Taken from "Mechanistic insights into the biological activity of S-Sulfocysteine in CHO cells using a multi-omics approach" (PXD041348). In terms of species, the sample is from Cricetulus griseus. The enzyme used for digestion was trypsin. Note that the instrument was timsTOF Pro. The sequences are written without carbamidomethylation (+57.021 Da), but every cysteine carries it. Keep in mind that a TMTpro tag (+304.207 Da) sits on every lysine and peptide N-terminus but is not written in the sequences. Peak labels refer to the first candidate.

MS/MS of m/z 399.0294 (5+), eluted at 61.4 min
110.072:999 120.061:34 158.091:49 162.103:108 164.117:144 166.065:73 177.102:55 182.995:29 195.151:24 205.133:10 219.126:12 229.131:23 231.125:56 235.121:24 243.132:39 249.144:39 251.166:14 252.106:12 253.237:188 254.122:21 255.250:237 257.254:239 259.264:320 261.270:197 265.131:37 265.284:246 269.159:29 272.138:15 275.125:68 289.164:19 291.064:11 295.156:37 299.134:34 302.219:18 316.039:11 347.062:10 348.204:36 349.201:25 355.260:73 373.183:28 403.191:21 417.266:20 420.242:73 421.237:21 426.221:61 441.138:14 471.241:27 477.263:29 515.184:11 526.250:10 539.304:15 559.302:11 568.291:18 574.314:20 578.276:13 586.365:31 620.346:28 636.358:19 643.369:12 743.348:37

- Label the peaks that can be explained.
  289.16 y2+, 426.22 y3+, 539.30 y4+, 636.36 y5+, 420.24 b1+, 477.26 b2+, 574.31 b3+, 158.09 y1-NH3+, 272.14 y2-NH3+, 348.20 int(PLH), 110.07 immonium H

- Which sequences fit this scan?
    DGPPHHVLVVPLHNR (99%)